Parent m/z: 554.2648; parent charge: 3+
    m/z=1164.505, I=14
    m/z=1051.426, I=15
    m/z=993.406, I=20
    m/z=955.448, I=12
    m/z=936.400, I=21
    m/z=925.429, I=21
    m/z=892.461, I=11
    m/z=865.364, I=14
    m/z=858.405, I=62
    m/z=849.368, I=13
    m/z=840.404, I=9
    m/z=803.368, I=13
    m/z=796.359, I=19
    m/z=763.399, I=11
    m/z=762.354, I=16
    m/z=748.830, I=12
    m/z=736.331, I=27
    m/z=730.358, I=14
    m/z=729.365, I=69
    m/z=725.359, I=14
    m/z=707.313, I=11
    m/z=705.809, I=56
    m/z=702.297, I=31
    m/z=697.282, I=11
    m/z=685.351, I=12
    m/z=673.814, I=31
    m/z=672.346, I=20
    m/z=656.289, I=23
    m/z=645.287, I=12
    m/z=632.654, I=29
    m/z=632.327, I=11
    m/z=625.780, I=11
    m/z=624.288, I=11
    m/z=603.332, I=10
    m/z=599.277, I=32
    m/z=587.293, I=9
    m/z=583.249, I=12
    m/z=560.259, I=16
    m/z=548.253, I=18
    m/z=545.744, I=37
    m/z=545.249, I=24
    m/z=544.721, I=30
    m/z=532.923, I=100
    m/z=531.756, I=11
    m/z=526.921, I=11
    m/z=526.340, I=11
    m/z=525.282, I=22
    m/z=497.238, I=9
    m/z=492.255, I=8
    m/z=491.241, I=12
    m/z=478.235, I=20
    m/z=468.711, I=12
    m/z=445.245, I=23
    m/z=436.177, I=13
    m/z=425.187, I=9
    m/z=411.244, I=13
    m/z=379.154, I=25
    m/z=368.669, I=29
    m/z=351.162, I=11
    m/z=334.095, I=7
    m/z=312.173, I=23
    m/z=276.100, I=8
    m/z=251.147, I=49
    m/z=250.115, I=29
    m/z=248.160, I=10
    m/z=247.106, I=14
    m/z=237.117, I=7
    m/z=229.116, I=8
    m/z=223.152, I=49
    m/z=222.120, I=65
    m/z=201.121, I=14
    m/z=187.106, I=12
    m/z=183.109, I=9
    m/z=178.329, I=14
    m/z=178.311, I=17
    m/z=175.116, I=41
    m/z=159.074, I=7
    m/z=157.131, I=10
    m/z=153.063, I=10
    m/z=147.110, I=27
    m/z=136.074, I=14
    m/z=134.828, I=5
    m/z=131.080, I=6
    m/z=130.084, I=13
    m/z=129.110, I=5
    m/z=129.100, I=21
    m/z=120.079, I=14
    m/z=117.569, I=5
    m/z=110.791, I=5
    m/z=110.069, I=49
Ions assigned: 532.923 -> prec-CH4SO+++; 705.809 -> y12++; 110.069 -> immonium H; 251.147 -> b2; 223.152 -> a2; 599.277 -> y5; 673.814 -> y12-CH4SO++; 368.669 -> y6++; 736.331 -> y6; 147.110 -> y1; 656.289 -> y11++; 129.100 -> y1-H2O; 936.400 -> y8; 925.429 -> b8; 548.253 -> prec-H2O+++; 560.259 -> b10++; 762.354 -> y13++; 1051.426 -> y9; 730.358 -> y13-CH4SO++; 865.364 -> y7; 725.359 -> b6; 136.074 -> immonium Y; 1164.505 -> y10; 130.084 -> y1-NH3; 468.711 -> y8++; 748.830 -> b13-H2O++; 707.313 -> b12++; 625.780 -> b11++; 531.756 -> b9++; 248.160 -> y2; 497.238 -> b4
Proposed sequence: HIVM[Oxidation]LDAEHGMYTK
Estimated confidence: 99%
Precursor mass error: -1.4 ppm
Intensity explained: 43%
Backbone bonds with an ion: 13 of 13
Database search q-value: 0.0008

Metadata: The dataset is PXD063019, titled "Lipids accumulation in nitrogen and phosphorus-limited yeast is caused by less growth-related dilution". Species listed for the study: Yarrowia lipolytica and Rhodotorula toruloides. The sample was digested using trypsin. The technique used to fragment the peptides was HCD.